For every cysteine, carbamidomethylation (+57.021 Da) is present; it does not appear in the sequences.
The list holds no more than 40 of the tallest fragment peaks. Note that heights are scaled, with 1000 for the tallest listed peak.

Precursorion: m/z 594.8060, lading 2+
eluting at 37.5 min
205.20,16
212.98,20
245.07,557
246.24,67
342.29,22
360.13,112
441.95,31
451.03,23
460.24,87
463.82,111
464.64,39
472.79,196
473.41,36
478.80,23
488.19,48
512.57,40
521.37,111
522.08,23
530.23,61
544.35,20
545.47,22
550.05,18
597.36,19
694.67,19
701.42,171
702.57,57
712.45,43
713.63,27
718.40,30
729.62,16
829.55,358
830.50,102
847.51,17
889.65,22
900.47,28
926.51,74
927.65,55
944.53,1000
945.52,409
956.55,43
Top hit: TMARIQKDPE [0.99]
Modifications: none
Molecular formula: C49H85N15O17S
Precursor mass error: +0.5 ppm
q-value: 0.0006
Protein: Heat shock protein sti1 homolog (sti1, Q9USI5)
Protein positions: 533-542
Protein's organism: Schizosaccharomyces pombe
Order not fixed by the main ion series: T1-M2, A3-R4, I5-Q6
Fragment ions: 245.07 y2 +PE, 360.13 y3 +D, 488.19 y4 +K, 956.55 y8, 478.80 y8++, 460.24 b4, 701.42 b6 +IQ, 829.55 b7 +K, 944.53 b8 +D, 472.79 b8++, 521.37 b9++ +P, 712.45 y6-NH3, 926.51 b8-H2O, 463.82 b8-H2O++, 205.20 a2, 702.57 b6 iso1, 830.50 b7 iso1, 927.65 b8-H2O iso1, 945.52 b8 iso1

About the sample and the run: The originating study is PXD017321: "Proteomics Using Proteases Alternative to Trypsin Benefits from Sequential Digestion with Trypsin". The material is from Schizosaccharomyces pombe OY26. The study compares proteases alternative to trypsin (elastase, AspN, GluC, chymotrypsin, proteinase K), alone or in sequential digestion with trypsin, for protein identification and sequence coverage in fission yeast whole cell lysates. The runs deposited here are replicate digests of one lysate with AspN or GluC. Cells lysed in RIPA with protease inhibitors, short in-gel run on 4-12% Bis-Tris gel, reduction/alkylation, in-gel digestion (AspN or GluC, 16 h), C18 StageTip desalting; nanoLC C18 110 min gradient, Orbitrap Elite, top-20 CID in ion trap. Sample details: strain: oy26; material: whole cell lysate; extract: in-gel digest with GluC. Proteins were cut into peptides with Glu-C. Instrument: LTQ Orbitrap Elite (fragmentation by CID). Fragments were measured at unit resolution, so match them within 0.5 m/z.